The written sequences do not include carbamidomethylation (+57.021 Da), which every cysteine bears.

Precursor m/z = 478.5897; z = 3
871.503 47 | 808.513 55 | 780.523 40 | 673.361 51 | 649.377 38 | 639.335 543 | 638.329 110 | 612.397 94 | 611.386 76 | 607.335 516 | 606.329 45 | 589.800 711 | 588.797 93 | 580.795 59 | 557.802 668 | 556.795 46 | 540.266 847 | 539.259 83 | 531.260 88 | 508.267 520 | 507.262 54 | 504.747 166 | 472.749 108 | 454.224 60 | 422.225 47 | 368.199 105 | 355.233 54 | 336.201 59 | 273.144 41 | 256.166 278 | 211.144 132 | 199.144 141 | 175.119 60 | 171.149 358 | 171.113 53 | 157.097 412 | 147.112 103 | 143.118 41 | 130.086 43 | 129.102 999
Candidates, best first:
1. GVVVATGDRTVM(+15.99)GR, probability 99%
Monoisotopic mass: 1432.7456 Da; Precursor mass error: +1.1 ppm; Share of listed intensity explained: 86%; Bond coverage: 7 of 13; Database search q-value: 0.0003; Precursor neutral mass: 1432.747 Da; Order taken from the database: G1-V2, G7-D8, R9-G13
Annotation: 129.10 = a2, 540.27 = y10++, 589.80 = y11++, 557.80 = y11-CH4SO++, 639.34 = y12++, 508.27 = y10-CH4SO++, 607.34 = y12-CH4SO++, 157.10 = b2, 171.15 = internal VV-CO, 256.17 = b3, 504.75 = y9++, 199.14 = internal VV, 472.75 = y9-CH4SO++, 368.20 = y6++, 531.26 = y10-H2O++, 454.22 = y8++, 175.12 = y1, 336.20 = y6-CH4SO++, 580.80 = y11-H2O++, 355.23 = b4, 171.11 = internal VA, 422.23 = y8-CH4SO++, 143.12 = internal VA-CO

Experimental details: The study covers Homo sapiens and Mus musculus. Conditions of this sample: strain: C57BL/6; material: cerebellum; genotype: wild type; extract: whole tissue lysate (8 M urea); method: Orbitrap Exploris 480. Protein cleavage by trypsin. Fragment ions were generated by HCD.